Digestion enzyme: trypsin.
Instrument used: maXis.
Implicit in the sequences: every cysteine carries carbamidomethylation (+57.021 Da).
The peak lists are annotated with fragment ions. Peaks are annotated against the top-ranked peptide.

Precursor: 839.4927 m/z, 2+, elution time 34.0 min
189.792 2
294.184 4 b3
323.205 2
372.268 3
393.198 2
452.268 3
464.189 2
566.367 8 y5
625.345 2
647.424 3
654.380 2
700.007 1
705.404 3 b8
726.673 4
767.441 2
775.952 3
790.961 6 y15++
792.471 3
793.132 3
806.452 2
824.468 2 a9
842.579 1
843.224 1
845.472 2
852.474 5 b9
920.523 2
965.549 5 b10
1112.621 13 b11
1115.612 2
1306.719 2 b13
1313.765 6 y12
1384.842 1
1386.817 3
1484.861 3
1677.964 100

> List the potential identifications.
PPVAGPSVFLFPPKPK, 0.99

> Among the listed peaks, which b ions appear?
b3, b8, b9, b10, b11 and b13.

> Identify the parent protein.
Immunoglobulin heavy constant gamma 2 (IGHG2, P01859), residues 112 to 127.

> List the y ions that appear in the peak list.
y5, y12 and y15.

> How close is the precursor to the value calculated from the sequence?
A theoretical m/z of 839.4900 puts the error at +3.2 ppm.